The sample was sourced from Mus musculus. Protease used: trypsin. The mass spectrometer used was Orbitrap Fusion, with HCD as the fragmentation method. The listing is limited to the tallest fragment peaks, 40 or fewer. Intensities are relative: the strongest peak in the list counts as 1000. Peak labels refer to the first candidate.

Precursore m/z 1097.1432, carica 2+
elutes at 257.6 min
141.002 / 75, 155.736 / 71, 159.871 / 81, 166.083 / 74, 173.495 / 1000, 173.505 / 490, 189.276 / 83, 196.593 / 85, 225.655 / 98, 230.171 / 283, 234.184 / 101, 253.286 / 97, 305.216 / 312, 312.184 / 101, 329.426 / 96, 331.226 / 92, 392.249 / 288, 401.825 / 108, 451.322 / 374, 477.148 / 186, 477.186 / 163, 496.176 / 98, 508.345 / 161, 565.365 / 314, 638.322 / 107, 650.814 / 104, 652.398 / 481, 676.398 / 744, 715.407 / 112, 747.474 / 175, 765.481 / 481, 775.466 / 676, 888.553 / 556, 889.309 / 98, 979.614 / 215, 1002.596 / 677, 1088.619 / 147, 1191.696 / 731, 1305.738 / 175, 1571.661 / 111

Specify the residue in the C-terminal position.
Lysine [K].

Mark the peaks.
  451.322 y1
  508.345 y2
  565.365 y3
  652.398 y4
  765.481 y5
  979.614 y7
  1191.696 y9
  1305.738 y10
  392.249 b1
  676.398 b4
  775.466 b5
  888.553 b6
  1002.596 b7
  747.474 y5-H2O
  305.216 intact tag

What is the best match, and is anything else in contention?
(tmtpro)-SLGNVINPDTIISGGK(tmtpro)
Confidence: near certain, 99%

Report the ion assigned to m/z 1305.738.
Peak at m/z 1305.738, assigned y10: the last 10 residues (NPDTIISGGK), charge 1+.